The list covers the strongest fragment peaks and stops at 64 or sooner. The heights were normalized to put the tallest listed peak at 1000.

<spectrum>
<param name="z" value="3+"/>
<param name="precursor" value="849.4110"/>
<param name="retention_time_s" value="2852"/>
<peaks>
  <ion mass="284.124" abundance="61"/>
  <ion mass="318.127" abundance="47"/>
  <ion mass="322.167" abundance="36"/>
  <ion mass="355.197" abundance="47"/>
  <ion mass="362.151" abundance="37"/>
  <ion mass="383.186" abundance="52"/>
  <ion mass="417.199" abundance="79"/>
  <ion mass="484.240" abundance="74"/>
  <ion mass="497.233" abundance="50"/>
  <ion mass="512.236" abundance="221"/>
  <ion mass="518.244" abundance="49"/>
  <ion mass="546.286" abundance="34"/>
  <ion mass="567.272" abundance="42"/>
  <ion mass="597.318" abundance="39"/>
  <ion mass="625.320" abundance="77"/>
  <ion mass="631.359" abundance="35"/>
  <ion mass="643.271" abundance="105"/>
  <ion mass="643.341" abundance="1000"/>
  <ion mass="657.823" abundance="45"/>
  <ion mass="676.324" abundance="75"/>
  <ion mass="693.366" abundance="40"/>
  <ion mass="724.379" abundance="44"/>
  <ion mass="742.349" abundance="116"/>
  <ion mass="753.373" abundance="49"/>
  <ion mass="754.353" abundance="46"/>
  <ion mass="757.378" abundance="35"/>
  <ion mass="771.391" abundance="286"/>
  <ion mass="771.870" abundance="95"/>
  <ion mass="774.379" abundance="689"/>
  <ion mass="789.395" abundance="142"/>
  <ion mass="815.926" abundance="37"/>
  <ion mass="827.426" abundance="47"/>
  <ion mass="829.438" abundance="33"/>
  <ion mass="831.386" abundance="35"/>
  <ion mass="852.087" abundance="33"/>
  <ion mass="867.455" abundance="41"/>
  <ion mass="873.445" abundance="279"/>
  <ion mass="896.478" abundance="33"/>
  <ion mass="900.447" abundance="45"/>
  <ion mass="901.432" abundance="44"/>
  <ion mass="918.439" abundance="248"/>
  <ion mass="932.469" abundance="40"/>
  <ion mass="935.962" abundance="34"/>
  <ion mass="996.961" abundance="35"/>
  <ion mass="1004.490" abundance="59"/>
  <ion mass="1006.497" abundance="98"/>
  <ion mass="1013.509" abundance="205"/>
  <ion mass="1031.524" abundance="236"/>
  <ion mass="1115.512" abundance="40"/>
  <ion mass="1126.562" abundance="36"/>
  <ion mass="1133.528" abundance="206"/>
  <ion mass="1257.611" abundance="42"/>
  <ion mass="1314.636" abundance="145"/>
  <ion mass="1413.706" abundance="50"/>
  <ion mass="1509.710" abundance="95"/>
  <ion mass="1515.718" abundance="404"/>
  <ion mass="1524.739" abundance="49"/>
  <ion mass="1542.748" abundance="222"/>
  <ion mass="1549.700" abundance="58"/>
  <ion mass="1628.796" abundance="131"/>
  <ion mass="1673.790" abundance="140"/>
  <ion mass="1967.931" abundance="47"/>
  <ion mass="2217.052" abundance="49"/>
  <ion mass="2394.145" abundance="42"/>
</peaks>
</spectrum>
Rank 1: TTDVTGTIELPEGVEMVMPGDNIK [99%]
Mods: none
Monoisotopic mass: 2545.2292 Da
Precursor mass error: -7.1 ppm
Cleavages seen: 15 of 23
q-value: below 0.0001
Protein's organism: Escherichia coli
Neutral mass: 2545.211 Da
Marked peaks: 284.124 (internal-PEG) | 318.127 (b3) | 417.199 (b4) | 497.233 (internal-PGDNI) | 512.236 (internal-PEGVE) | 518.244 (b5) | 546.286 (y5) | 567.272 (y10(2+)) | 643.271 (internal-PEGVEM) | 643.341 (y6) | 771.391 (b8-H2O) | 774.379 (y7) | 789.395 (b8) | 873.445 (y8) | 918.439 (b9) | 935.962 (y17(2+)) | 1004.490 (y9) | 1006.497 (y19-NH3(2+)) | 1013.509 (b10-H2O) | 1031.524 (b10) | 1115.512 (y10-H2O) | 1133.528 (y10) | 1257.611 (b12) | 1314.636 (b13) | 1413.706 (b14) | 1515.718 (y14) | 1524.739 (b15-H2O) | 1542.748 (b15) | 1628.796 (y15) | 1673.790 (b16)

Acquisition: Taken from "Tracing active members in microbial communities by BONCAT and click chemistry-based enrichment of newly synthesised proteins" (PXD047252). The study's record names Saccharomyces cerevisiae and Escherichia coli str. K-12 substr. W3110. The sample: extract: newly synthesised protein eluate (amino acid-blocked streptavidin beads). Proteins were digested with trypsin. The data come from Bruker Daltonics timsTOF series.